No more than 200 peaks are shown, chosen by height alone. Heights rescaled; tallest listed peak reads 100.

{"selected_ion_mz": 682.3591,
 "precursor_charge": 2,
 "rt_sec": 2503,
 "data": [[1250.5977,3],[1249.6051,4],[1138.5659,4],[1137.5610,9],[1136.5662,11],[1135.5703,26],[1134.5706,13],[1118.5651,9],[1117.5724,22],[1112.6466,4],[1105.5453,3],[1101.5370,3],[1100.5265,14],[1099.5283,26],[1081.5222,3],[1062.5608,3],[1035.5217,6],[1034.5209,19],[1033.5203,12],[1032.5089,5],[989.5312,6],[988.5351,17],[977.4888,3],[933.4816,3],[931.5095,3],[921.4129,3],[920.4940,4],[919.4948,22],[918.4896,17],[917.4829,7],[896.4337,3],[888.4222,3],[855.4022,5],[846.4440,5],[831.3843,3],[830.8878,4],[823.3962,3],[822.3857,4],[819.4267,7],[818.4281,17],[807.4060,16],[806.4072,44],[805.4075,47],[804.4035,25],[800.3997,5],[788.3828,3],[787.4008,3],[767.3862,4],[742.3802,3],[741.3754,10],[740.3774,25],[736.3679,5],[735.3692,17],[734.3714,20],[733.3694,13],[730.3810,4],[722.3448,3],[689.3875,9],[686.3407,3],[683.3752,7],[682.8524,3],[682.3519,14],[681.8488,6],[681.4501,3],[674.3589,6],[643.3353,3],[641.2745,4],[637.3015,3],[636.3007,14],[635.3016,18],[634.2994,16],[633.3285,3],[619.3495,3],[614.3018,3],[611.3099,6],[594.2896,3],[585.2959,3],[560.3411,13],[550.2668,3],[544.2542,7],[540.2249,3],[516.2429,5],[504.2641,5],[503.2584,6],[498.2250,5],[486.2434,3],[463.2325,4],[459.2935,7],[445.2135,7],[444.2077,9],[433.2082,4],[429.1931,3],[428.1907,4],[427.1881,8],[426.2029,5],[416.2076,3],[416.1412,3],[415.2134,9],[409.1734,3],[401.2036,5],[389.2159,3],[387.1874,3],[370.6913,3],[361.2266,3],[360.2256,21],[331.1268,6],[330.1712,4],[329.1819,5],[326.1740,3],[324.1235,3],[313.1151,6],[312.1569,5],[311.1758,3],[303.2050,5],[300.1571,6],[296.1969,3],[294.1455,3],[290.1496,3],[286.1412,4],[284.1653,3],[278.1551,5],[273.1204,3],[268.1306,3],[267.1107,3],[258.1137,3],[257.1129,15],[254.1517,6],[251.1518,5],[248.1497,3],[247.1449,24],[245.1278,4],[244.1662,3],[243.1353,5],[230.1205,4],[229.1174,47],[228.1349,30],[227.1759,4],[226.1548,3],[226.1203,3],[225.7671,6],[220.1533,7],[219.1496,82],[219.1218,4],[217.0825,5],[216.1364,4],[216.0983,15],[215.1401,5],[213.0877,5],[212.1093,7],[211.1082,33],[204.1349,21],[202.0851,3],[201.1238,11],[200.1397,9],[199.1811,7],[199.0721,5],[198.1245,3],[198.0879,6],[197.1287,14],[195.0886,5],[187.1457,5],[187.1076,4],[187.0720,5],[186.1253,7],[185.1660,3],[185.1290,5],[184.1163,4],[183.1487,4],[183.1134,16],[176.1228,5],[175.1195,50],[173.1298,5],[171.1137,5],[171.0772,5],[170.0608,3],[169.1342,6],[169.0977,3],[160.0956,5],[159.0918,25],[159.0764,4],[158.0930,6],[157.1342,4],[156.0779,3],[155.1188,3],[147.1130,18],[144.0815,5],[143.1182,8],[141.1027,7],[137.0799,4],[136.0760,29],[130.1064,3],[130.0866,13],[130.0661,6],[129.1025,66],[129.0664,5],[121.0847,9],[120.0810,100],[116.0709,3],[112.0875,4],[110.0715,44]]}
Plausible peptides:
- FVEGIEETVGVGK (secure, 99%)
Calculated monoisotopic mass: 1362.7031 Da
Mass error: +0.4 ppm
Bonds covered: 11 of 12
Neutral mass: 1362.704 Da
Peaks accounted for: 147.1130 y_1, 204.1349 y_2, 303.2050 y_3, 360.2256 y_4, 459.2935 y_5, 560.3411 y_6, 689.3875 y_7, 818.4281 y_8, 931.5095 y_9, 988.5351 y_10, 1117.5724 y_11, 247.1449 b_2, 433.2082 b_4, 129.1025 y_1-H2O, 130.0866 y_1-NH3, 186.1253 y_2-H2O, 187.1076 y_2-NH3, 401.2036 y_8-NH3(2+), 219.1496 a_2, 268.1306 VEG-H2O internal, 286.1412 VEG internal, 300.1571 EGI internal, 387.1874 ETVG internal, 120.0810 imm(F), 121.0847 imm(F)+i, 130.1064 y_1-H2O+i, 220.1533 a_2+i, 248.1497 b_2+i, 361.2266 y_4+i, 819.4267 y_8+i, 989.5312 y_10+i
Another precursor seems to contribute: LNTDIAVMNVDR (2+, m/z 680.85): 175.1195 y_1, 228.1349 b_2, 329.1819 b_3, 389.2159 y_3, 444.2077 b_4, 503.2584 y_4, 634.2994 y_5, 733.3694 y_6, 804.4035 y_7

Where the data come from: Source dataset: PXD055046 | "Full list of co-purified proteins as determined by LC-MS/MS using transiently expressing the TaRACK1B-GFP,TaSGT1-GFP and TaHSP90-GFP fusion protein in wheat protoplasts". organism=Triticum aestivum. Recorded for this sample: material: protoplasts; genotype: transient expression of TaSGT1-GFP; treatment: bait TaSGT1-GFP; time: 16 h after transfection; extract: immunoprecipitation eluate. The proteins were cleaved with trypsin. Fragmentation type: HCD.